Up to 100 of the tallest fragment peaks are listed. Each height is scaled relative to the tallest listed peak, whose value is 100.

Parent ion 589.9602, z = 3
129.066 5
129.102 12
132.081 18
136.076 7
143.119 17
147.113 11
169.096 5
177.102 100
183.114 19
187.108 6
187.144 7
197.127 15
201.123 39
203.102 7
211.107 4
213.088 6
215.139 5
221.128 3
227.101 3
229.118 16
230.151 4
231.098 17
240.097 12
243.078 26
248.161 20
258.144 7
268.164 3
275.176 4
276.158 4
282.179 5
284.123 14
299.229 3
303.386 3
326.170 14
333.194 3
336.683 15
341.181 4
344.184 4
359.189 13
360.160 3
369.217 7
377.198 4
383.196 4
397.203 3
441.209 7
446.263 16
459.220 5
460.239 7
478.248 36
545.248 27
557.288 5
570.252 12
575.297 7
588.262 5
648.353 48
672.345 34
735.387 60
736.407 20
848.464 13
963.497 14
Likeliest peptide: EVFTEQADLSGITETK, probability 99%
Chemical formula: C76H122N18O30
Calculated mass: 1766.8574 Da
Precursor error: +0.8 ppm
Bonds covered: 9 of 15
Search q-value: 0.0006
Protein's organism: Mus musculus
Precursor neutral mass: 1766.859 Da
Annotated peaks:
* 129.10 = y1-H2O
* 147.11 = y1
* 201.12 = a2
* 211.11 = b2-H2O
* 229.12 = b2
* 230.15 = y2-H2O
* 248.16 = y2
* 258.14 = int(LSG)
* 359.19 = y3-H2O
* 377.20 = y3
* 459.22 = b4-H2O
* 460.24 = y4-H2O
* 478.25 = y4
* 588.26 = b5-H2O
* 648.35 = y6
* 735.39 = y7
* 848.46 = y8
* 963.50 = y9

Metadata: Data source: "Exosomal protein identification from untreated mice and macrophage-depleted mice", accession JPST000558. Taxon: Mus musculus. The digesting enzyme was trypsin. Acquired on Q Exactive.